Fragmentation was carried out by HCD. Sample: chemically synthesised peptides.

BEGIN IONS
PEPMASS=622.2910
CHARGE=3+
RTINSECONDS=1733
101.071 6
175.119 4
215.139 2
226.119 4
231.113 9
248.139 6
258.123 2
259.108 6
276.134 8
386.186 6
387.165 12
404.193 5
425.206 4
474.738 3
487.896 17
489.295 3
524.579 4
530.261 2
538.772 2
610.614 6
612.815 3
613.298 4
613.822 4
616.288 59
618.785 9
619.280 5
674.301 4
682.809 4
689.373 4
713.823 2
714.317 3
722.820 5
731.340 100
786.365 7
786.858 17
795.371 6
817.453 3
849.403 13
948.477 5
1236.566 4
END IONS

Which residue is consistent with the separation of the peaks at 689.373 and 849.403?
Spacing 160.030 -> cysteine (C) with carbamidomethylation, residue mass 160.031.

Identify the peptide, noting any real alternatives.
QFQPQC[Carbamidomethyl]QVC[Carbamidomethyl]AEWKR
Confidence: 99%

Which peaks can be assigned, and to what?
y1 175.119; y3 489.295; y5 689.373; y6 849.403; y6^2+ 425.206; y7 948.477; y7^2+ 474.738; y8^2+ 538.772; y9 1236.566; y9^2+ 618.785; y10^2+ 682.809; y11^2+ 731.340; y11^3+ 487.896; y12^2+ 795.371; b2 276.134; b3 404.193; y8-NH3^2+ 530.261; y10-NH3^2+ 674.301; y11-NH3^2+ 722.820; y12-H2O^2+ 786.365; y12-NH3^2+ 786.858; b2-H2O 258.123; b2-NH3 259.108; b3-H2O 386.186; b3-NH3 387.165; a1 101.071; a2 248.139; parent-H2O^3+ 616.288; internal QP 226.119